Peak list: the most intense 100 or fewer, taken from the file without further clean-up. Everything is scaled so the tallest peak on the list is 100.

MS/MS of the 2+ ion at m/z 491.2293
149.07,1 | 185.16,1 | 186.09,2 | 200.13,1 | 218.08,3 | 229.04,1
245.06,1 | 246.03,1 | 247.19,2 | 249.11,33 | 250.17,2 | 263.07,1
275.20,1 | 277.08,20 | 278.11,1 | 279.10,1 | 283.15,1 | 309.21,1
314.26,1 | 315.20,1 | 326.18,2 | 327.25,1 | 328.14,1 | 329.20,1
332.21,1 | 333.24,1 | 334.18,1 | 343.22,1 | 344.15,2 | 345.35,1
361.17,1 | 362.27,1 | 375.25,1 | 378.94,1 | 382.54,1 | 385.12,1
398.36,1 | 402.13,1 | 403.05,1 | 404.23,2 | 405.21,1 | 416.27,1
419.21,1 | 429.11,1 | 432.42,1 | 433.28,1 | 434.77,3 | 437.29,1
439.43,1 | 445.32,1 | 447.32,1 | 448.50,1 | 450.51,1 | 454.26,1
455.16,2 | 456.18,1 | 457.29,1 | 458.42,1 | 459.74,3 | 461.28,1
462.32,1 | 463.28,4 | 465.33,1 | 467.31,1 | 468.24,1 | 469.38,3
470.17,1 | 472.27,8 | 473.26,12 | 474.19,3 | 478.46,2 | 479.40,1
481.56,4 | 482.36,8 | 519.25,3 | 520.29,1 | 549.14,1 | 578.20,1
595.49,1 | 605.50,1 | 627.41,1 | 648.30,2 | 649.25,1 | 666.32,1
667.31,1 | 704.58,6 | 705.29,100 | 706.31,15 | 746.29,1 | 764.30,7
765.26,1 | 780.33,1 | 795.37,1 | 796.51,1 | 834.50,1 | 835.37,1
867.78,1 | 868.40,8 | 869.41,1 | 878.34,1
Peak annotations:
* 218.08 = y2
* 249.11 = a2
* 277.08 = b2
* 434.77 = y8 2+
* 463.28 = b4
* 482.36 = p-H2O 2+
* 519.25 = y5
* 520.29 = y5 M+1
* 648.30 = y6
* 705.29 = y7
* 706.31 = y7 M+1
* 764.30 = b7
* 765.26 = b7 M+1
* 868.40 = y8
* 869.41 = y8 M+1
Putative peptide: LYGEDAN[Deamidated]AK
Confidence in the match: very high, 98%
Competing matches: none
Calculated mass: 980.4451 Da
Error: -1.1 ppm
Share of listed intensity explained: 66%
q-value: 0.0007
From protein: Valine--tRNA ligase (valS, Q180A1)
Protein's organism: Clostridioides difficile
Neutral mass: 980.444 Da

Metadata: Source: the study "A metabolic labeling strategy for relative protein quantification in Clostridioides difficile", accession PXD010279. Material from Clostridioides difficile 630 was analysed. Experimental condition: strain: 630Δerm; material: cells; extract: cytosolic protein fraction; medium: brain heart infusion (BHI) complex medium; time: late exponential phase; internal standard: 15N-labelled cells grown on 15N-CDCM. The peptides come from proteins digested with trypsin. MS/MS on LTQ Orbitrap Velos, fragmentation by CID. Fragment m/z values are accurate only to about 0.5.